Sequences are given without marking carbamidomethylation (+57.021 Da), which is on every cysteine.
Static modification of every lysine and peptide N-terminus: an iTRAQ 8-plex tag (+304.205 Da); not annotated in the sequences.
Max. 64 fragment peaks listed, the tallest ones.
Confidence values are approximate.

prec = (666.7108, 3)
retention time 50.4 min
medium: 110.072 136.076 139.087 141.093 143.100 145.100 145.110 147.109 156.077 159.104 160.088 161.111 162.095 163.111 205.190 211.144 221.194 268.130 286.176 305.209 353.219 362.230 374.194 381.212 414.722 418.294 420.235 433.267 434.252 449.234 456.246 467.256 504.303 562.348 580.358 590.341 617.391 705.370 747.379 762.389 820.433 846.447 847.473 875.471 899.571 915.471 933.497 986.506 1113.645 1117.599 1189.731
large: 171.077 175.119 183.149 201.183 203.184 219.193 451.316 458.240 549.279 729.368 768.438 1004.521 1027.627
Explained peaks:
| m/z | ion |
|---|---|
| 451.316 | y1 +K |
| 580.358 | y2 +E |
| 768.438 | y4 +TS |
| 434.252 | b1 +E |
| 549.279 | b2 +D |
| 747.379 | b4 +PT |
| 846.447 | b5 +V |
| 1004.521 | b7 +SA |
| 1117.599 | b8 +L |
| 562.348 | y2-H2O |
| 729.368 | b4-H2O |
| 915.471 | b6-H2O |
| 986.506 | b7-H2O |
| 456.246 | internal PTVSA |
| 305.209 | intact tag |
Peptide: EDPTVSALLTSEK, probability 0.99
Chemical formula: C73[13C]14H148N20[15N]2O30
Theoretical neutral mass: 1997.1142 Da
Mass error: -1.8 ppm
Bonds covered: 9 of 12
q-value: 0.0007
Neutral mass: 1997.111 Da
Order taken from the database: P3-T4, S6-A7, T10-S11

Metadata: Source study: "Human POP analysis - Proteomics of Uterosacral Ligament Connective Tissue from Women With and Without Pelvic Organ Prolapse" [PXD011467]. Origin (species): Homo sapiens. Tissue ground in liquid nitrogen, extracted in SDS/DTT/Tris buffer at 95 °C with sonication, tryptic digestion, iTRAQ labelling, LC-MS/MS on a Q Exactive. Sample details: material: uterosacral ligament connective tissue. The enzyme used for digestion was trypsin. The spectra were recorded on Q Exactive.